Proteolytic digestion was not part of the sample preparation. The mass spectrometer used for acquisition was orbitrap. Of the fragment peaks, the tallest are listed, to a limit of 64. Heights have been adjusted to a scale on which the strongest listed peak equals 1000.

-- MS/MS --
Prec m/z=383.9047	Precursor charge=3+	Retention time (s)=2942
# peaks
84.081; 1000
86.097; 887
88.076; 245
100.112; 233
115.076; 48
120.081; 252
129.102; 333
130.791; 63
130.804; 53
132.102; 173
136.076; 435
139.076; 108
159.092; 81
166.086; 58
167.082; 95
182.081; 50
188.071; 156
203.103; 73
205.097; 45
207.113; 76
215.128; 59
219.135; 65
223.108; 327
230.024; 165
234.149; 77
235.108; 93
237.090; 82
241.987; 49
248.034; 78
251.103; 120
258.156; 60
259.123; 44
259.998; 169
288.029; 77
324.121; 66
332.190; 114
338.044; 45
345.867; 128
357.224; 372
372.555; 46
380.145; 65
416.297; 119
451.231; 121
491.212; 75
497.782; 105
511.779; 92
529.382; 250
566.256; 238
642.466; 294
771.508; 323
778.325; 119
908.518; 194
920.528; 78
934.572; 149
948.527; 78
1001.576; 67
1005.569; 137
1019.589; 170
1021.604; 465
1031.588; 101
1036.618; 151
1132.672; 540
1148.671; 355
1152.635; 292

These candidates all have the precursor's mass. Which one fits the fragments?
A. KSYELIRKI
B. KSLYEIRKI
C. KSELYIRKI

Option: A; peptide: KSYELIRKI. The matched b and y ions number 7 for A, 5 for B and 5 for C.

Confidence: 0.99
Interpreted peaks:
84.081	imm. K-NH3
86.097	imm. L/I
132.102	y1
136.076	imm. Y
380.145	int(SYE)
416.297	y3
491.212	b4-NH3
529.382	y4
642.466	y5
771.508	y6
934.572	y7
1001.576	b8-NH3
1021.604	y8